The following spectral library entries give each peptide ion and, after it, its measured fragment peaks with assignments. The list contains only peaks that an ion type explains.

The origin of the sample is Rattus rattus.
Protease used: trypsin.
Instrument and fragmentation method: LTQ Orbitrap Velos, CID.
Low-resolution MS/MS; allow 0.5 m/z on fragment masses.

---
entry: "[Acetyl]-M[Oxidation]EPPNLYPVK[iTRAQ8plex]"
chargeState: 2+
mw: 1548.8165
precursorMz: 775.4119
moz: [647.50,616.46,740.34,903.43,810.57,681.03,451.39,923.62,741.51,904.43,886.49,722.43,875.46,648.61,811.60,885.50,1134.71,1231.71]
I: [100,69,50,42,36,18,11,6,6,6,4,4,3,3,3,3,2,2]
label: ["y3","y8 2+","b6","b7","y4","y9 2+","y1","y5","b6 isotope","b7 isotope","b7-NH3","b6-H2O","a7","y3 isotope","y4 isotope","b7-H2O","y7","y8"]
Chance of being right: 0.98

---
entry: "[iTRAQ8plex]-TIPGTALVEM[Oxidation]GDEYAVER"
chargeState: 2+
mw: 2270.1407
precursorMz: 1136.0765
moz: [1753.71,1752.72,519.31,766.42,501.32,1967.75,406.26,767.45,491.26,1186.75,1214.48,1057.71,1734.70,958.61,1085.52,938.48,1505.73,637.31,1866.85,1215.49,1506.77,1865.83,1968.83,1086.38,1313.45,520.27,1314.64,1187.70,1058.68,502.38,845.57]
I: [100,91,48,27,25,17,16,14,13,12,11,11,10,9,9,8,8,8,8,7,7,7,6,6,6,6,6,5,5,5,4]
label: ["y16 isotope","y16","b2","y6","b2-H2O","b16","b1","y6 isotope","a2","b9","y10","b8","y16-H2O","b7","y9","y8","b12","y5","y17 isotope","y10 isotope","b12 isotope","y17","b16 isotope","y9 isotope","y11","b2 isotope","y11 isotope","b9 isotope","b8 isotope","b2-H2O isotope","b6"]
Chance of being right: 0.99